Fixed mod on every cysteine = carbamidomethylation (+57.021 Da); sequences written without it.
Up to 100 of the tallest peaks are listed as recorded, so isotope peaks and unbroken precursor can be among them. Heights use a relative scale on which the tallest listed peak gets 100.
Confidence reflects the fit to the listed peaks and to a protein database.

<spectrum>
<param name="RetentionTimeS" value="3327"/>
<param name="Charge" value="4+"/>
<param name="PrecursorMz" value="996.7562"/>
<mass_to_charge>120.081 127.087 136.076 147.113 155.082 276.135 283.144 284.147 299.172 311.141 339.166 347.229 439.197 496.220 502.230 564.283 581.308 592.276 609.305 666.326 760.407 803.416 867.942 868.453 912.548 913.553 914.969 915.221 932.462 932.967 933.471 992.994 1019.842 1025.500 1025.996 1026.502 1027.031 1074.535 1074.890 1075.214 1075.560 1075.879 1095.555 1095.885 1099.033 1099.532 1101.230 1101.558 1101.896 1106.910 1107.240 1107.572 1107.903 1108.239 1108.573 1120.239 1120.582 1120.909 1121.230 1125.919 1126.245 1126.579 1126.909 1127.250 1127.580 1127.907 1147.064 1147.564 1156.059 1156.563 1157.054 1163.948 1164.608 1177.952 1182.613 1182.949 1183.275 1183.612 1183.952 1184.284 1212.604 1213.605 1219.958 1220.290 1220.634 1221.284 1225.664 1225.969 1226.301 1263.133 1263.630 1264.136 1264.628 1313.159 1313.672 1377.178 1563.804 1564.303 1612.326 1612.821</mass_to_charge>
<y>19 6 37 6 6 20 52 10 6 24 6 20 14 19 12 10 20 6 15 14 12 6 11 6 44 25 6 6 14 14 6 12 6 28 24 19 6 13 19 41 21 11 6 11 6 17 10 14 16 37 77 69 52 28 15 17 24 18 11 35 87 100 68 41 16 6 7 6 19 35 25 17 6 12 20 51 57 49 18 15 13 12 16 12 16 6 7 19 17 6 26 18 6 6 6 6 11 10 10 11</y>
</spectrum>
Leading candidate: YFQGLGPPPKFQVTLNFWEESHGSSHTPQNLITVK
Reliability: 0.99
PTMs: none
Molecular formula: C185H271N47O52
Monoisotopic mass: 3983.0006 Da
Share of listed intensity explained: 65%
Backbone bonds with an ion: 17 of 34
Source protein: Interferon regulatory factor 9 (IRF9, Q00978)
Protein positions: 335-369
Protein's organism: Homo sapiens
Peak labels:
* 120.081 = imm(F)
* 127.087 = internal-GP-CO
* 136.076 = imm(Y)
* 147.113 = y1
* 155.082 = internal-GP
* 276.135 = internal-FQ
* 283.144 = a2
* 284.147 = a2 M+1
* 299.172 = internal-QGL
* 311.141 = b2
* 347.229 = y3
* 439.197 = b3
* 496.220 = b4
* 581.308 = a5
* 592.276 = b5-NH3
* 609.305 = b5
* 666.326 = b6
* 803.416 = y15^2
* 867.942 = y16^2
* 912.548 = y8
* 913.553 = y8 M+1
* 932.462 = y17^2
* 932.967 = y17^2 M+1
* 933.471 = y17^2 M+2
* 1025.500 = y18^2
* 1025.996 = y18^2 M+1
* 1026.502 = y18^2 M+2
* 1074.535 = y28^3
* 1099.033 = y19^2
* 1106.910 = y29^3
* 1107.240 = y29^3 M+1
* 1107.572 = y29^3 M+2
* 1107.903 = y29^3 M+3
* 1125.919 = y30^3
* 1126.245 = y30^3 M+1
* 1126.579 = y30^3 M+2
* 1126.909 = y30^3 M+3
* 1147.064 = y20-H2O^2
* 1147.564 = y20-H2O^2 M+1
* 1156.059 = y20^2
* 1156.563 = y20^2 M+1
* 1157.054 = y20^2 M+2
* 1182.613 = y32^3
* 1182.949 = y32^3 M+1
* 1183.275 = y32^3 M+2
* 1183.612 = y32^3 M+3
* 1212.604 = y21^2
* 1263.133 = y22^2

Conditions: Source organism: Homo sapiens. Protein cleavage by trypsin. Precursor fragmentation: HCD.